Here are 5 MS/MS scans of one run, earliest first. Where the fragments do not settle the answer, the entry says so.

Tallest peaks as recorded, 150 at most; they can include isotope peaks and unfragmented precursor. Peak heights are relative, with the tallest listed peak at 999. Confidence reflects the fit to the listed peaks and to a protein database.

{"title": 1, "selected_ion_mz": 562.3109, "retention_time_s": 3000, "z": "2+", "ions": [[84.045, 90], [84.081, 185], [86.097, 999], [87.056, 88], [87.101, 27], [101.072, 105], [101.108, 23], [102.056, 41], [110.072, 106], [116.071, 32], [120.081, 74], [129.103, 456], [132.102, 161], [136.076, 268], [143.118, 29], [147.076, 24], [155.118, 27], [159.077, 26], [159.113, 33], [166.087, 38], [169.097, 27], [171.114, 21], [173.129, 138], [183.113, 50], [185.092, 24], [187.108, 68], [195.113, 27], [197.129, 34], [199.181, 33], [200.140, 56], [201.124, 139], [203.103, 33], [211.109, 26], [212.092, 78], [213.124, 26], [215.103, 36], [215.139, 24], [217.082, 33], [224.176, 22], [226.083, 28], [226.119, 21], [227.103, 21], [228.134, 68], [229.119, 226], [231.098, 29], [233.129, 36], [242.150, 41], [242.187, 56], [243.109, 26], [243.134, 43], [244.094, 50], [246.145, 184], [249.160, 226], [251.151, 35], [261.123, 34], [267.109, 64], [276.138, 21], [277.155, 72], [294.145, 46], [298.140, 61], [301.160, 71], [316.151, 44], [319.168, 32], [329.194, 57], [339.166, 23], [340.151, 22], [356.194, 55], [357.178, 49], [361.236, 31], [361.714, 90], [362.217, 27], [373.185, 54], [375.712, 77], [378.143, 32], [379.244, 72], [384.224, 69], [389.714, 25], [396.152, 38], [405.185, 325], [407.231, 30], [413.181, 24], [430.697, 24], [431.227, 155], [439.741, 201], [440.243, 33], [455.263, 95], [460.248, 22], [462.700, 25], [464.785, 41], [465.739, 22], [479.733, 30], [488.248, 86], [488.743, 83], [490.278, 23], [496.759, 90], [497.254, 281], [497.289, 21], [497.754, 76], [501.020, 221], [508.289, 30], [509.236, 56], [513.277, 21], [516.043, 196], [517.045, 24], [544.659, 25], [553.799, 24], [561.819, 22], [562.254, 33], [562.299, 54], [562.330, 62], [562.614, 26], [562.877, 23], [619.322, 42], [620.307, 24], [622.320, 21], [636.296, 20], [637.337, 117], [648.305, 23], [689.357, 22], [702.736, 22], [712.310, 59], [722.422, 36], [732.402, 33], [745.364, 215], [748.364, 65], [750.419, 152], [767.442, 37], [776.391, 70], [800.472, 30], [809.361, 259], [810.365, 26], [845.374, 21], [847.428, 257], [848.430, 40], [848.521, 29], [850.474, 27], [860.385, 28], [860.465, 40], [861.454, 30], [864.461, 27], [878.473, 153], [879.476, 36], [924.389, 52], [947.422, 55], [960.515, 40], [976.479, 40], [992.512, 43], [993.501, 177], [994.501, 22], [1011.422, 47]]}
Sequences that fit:
  KLHEEIQNL - 99%
PTMs: none; Error: +3.5 ppm; Intensity explained: 40%; Bond coverage: 7 of 8; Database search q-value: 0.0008
Assigned peaks: E-H2O immonium (84.045) | K-NH3 immonium (84.081) | L/I immonium (86.097) | N immonium (87.056) | L/I immonium iso1 (87.101) | Q immonium (101.072) | a1 (101.108) | E immonium (102.056) | H immonium (110.072) | y1 (132.102) | b2-H2O (224.176) | y2-H2O (228.134) | y2-NH3 (229.119) | b2 (242.187) | y2 (246.145) | b5^2 (319.168) | y3-H2O (356.194) | y3-NH3 (357.178) | b3-H2O (361.236) | b6^2 (375.712) | HEE-H2O internal (378.143) | b3 (379.244) | HEE internal (396.152) | b7-NH3^2 (431.227) | b7^2 (439.741) | b7^2 iso1 (440.243) | b8-NH3^2 (488.248) | b4-H2O (490.278) | b8^2 (496.759) | b4 (508.289) | LHEE internal (509.236) | parent-NH3^2 (553.799) | b5-H2O (619.322) | b5-NH3 (620.307) | b5 (637.337) | a6 (722.422) | b6-H2O (732.402) | y6 (745.364) | b6 (750.419) | a7 (850.474) | b7-H2O (860.465) | b7-NH3 (861.454) | b7 (878.473) | b7 iso1 (879.476) | b8 (992.512)

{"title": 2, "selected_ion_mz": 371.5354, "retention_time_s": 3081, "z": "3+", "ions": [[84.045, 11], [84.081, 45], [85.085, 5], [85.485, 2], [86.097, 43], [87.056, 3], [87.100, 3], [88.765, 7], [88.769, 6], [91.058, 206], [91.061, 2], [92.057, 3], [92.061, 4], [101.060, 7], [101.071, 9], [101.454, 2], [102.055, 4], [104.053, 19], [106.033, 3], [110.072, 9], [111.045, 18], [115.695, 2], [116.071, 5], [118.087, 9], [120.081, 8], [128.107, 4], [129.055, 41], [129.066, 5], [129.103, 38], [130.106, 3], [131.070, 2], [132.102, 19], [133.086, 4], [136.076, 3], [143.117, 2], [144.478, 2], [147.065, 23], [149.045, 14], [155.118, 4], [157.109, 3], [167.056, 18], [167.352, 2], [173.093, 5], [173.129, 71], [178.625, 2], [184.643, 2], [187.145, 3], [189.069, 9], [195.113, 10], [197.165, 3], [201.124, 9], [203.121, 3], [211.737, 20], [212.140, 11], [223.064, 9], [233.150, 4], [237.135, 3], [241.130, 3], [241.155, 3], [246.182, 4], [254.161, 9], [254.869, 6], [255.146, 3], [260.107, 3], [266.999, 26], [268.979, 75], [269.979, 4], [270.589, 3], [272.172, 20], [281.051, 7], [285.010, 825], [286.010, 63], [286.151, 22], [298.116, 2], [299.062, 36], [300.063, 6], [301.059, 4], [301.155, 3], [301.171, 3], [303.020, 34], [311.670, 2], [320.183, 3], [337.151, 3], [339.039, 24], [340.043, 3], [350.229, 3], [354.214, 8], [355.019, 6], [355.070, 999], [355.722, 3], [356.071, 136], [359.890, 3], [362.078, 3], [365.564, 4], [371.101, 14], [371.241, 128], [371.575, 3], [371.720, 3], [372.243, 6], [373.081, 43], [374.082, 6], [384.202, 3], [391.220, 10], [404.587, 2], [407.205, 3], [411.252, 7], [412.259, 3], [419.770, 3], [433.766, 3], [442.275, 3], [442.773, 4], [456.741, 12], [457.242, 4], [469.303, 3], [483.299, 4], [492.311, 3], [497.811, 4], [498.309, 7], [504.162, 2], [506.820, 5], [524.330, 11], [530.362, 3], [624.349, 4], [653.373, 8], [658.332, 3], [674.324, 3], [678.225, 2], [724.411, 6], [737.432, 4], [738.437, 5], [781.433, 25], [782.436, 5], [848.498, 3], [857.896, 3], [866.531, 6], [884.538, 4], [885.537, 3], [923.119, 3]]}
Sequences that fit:
  TVMGAEIRHV - 60%
  TVMGAELRHV - 25%
Assigned peaks (best match): E-H2O immonium (84.045) | L/I immonium (86.097) | L/I immonium iso1 (87.100) | E immonium (102.055) | M immonium (104.053) | H immonium (110.072) | y1 (118.087) | a2 (173.129) | b2 (201.124) | y2-H2O (237.135) | y2 (255.146) | y7^2 (391.220) | y3 (411.252) | y3 iso1 (412.259) | y8^2 (456.741) | y8^2 iso1 (457.242) | y4 (524.330) | y5 (653.373) | y6 (724.411) | y7 (781.433) | y7 iso1 (782.436)

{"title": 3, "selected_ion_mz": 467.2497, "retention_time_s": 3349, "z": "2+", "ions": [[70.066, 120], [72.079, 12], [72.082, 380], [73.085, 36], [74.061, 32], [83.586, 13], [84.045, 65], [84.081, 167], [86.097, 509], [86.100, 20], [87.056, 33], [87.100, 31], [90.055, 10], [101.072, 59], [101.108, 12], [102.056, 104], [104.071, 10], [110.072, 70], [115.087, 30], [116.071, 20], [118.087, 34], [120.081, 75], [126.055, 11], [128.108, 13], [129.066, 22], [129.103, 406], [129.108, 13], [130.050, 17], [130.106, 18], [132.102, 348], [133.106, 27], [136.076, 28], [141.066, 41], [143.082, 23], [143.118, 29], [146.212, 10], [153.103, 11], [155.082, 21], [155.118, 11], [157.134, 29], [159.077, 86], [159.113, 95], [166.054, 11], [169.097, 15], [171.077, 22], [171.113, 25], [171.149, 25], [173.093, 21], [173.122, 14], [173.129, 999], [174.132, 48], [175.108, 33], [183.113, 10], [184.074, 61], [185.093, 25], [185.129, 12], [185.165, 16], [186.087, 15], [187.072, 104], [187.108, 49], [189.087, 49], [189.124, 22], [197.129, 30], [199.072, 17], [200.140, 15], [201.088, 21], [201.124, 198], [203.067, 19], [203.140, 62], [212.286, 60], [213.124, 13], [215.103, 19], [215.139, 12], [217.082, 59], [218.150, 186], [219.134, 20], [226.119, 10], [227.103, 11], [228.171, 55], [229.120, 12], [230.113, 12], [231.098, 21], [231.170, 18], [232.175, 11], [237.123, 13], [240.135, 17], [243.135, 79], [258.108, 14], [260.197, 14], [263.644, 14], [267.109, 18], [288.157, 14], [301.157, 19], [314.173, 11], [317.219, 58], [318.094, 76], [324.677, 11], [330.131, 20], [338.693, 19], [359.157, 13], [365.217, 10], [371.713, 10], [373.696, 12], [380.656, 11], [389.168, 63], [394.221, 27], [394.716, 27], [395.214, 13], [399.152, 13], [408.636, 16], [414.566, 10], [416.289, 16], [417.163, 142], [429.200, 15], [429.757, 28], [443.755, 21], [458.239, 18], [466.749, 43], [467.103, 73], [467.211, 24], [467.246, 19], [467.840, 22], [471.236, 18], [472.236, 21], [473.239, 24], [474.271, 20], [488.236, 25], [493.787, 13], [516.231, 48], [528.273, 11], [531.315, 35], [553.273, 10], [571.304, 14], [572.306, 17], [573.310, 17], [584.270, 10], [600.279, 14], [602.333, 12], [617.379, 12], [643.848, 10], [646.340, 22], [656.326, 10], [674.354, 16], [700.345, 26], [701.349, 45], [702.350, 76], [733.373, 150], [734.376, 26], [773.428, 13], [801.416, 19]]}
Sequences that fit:
  SLSDDVVKA - 99%
PTMs: none; Error: +3.6 ppm; Intensity explained: 44%; Bond coverage: 7 of 8; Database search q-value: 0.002
Assigned peaks: V immonium (72.082) | V immonium iso1 (73.085) | K-NH3 immonium (84.081) | L/I immonium (86.097) | L/I immonium iso1 (87.100) | y1 (90.055) | K immonium (101.108) | a2 (173.129) | a2 iso1 (174.132) | b2-H2O (183.113) | y2-H2O (200.140) | b2 (201.124) | y2 (218.150) | b3 (288.157) | DVV internal (314.173) | y3 (317.219) | SDD internal (318.094) | DDV internal (330.131) | y4 (416.289) | SDDV internal (417.163) | DDVV internal (429.200) | parent-H2O^2 (458.239) | parent^2 (467.246) | y5 (531.315) | y6 (646.340) | y7 (733.373) | y7 iso1 (734.376)

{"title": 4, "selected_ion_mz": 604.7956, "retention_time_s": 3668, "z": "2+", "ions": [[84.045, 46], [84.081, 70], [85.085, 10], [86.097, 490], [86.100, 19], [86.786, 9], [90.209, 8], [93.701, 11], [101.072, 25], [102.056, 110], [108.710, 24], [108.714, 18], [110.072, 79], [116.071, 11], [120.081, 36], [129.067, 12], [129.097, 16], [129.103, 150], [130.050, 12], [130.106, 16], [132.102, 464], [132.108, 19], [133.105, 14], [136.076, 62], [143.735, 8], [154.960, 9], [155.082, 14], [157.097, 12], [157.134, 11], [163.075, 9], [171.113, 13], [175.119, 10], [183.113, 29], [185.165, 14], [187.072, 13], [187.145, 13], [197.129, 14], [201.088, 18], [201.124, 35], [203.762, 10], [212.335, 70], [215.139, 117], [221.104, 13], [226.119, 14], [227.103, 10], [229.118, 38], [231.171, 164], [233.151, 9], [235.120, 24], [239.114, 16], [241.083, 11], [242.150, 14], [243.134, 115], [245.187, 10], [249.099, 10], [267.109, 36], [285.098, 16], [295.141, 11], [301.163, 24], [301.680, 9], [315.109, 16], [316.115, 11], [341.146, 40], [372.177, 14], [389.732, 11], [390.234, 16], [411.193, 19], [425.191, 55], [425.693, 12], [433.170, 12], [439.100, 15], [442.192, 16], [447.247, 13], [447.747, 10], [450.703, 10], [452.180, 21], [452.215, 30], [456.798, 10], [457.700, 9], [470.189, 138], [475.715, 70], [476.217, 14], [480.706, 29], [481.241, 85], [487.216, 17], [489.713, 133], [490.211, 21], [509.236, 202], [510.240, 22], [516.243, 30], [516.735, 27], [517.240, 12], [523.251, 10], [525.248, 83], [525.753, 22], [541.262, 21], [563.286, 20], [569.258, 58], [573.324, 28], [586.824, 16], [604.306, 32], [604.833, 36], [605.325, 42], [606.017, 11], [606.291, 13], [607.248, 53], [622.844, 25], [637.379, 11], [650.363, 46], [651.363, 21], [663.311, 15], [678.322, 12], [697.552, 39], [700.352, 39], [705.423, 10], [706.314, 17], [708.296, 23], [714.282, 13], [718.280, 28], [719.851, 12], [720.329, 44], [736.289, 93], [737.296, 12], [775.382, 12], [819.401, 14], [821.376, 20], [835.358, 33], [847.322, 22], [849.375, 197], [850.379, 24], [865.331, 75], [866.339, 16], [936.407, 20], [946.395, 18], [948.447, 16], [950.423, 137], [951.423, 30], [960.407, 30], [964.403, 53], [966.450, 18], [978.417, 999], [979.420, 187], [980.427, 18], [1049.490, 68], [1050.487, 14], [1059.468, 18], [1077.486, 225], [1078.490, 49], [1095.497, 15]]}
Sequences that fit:
  LEEHPGGEEVL - 99%
PTMs: none; Error: +3.8 ppm; Intensity explained: 68%; Bond coverage: 9 of 10; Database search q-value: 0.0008
Assigned peaks: E-H2O immonium (84.045) | L/I immonium (86.097) | E immonium (102.056) | H immonium (110.072) | y1 (132.102) | y1 iso1 (133.105) | PG internal (155.082) | GE internal (187.072) | EV-CO internal (201.124) | a2 (215.139) | EV internal (229.118) | y2 (231.171) | HP internal (235.120) | EH-CO internal (239.114) | b2 (243.134) | EH-H2O internal (249.099) | EH internal (267.109) | GEE internal (316.115) | PGGE internal (341.146) | b3 (372.177) | b8^2 (425.191) | b8^2 iso1 (425.693) | PGGEE internal (470.189) | b9-H2O^2 (480.706) | a4 (481.241) | b9^2 (489.713) | b9^2 iso1 (490.211) | b4 (509.236) | b4 iso1 (510.240) | PGGEEV internal (569.258) | b6 (663.311) | y7 (700.352) | b7 (720.329) | y8-H2O (819.401) | a8 (821.376) | b8 (849.375) | b8 iso1 (850.379) | y9-H2O (948.447) | a9 (950.423) | a9 iso1 (951.423) | b9-H2O (960.407) | y9 (966.450) | b9 (978.417) | b9 iso1 (979.420) | b9 iso2 (980.427) | a10 (1049.490) | a10 iso1 (1050.487) | b10-H2O (1059.468) | b10 (1077.486) | b10 iso1 (1078.490) | y10 (1095.497)

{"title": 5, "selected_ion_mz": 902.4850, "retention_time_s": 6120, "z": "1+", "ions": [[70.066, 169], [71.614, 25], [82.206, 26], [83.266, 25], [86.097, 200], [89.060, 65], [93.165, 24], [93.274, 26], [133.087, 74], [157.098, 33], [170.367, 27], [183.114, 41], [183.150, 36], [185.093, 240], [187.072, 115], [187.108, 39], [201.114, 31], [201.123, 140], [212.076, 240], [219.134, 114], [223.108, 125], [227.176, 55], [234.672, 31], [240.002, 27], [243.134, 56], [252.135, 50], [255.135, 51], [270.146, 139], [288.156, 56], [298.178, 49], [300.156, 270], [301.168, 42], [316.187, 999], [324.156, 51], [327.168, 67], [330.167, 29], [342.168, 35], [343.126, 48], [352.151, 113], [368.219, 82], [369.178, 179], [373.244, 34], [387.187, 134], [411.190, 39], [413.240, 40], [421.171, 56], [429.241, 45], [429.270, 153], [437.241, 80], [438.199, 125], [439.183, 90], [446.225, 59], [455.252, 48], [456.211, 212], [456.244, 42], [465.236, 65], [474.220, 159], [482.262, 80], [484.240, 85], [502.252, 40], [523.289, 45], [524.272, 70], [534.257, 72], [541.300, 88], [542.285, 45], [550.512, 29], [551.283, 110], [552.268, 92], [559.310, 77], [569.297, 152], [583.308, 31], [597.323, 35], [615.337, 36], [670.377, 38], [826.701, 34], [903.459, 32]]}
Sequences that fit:
  GELSSLPSL - 90%
  SSLGEIPSL - 10%
PTMs: none; Error: +2.3 ppm; Intensity explained: 54%; Bond coverage: 6 of 8; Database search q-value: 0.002
Assigned peaks (best match): P immonium (70.066) | L/I immonium (86.097) | PS-CO internal (157.098) | PS internal (185.093) | b2 (187.072) | y2-H2O (201.123) | y2 (219.134) | EL internal (243.134) | LSS-H2O internal (270.146) | LSS internal (288.156) | y3-H2O (298.178) | b3 (300.156) | y3 (316.187) | ELS internal (330.167) | b4-H2O (369.178) | b4 (387.187) | y4 (429.270) | a5 (446.225) | b5-H2O (456.211) | b5 (474.220) | b6-H2O (569.297)

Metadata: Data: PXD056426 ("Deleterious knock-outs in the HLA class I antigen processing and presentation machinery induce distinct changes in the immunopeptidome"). Taxon: Homo sapiens. Digestion enzyme: none used. Setup: Q Exactive HF, HCD.